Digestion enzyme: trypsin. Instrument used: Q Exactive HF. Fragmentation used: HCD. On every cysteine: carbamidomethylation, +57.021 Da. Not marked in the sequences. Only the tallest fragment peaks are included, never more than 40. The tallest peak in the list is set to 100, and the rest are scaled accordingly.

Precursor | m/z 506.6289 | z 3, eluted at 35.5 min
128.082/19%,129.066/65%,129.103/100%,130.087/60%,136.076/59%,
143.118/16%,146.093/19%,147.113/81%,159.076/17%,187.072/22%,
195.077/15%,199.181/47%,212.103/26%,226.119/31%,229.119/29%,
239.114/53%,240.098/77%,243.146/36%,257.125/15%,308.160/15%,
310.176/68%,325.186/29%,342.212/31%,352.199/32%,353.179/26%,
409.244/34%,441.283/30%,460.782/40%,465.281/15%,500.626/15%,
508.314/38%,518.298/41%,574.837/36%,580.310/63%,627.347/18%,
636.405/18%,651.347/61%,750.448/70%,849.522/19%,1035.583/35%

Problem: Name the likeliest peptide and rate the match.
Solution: QQIIDAVNKVVYK, 99%

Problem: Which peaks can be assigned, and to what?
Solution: {"147.113": "y1", "310.176": "y2", "409.244": "y3", "508.314": "y4", "636.405": "y5", "750.448": "y6", "849.522": "y7", "460.782": "y8++", "1035.583": "y9", "518.298": "y9++", "574.837": "y10++", "257.125": "b2", "129.103": "y1-H2O", "130.087": "y1-NH3", "239.114": "b2-H2O", "240.098": "b2-NH3", "352.199": "b3-H2O", "353.179": "b3-NH3", "465.281": "b4-H2O", "580.310": "b5-H2O", "651.347": "b6-H2O", "342.212": "a3", "500.626": "precursor-H2O+++", "159.076": "internal-DA-CO", "187.072": "internal-DA", "229.119": "internal-ID", "243.146": "internal-NK", "441.283": "internal-VNKV", "136.076": "immonium Y"}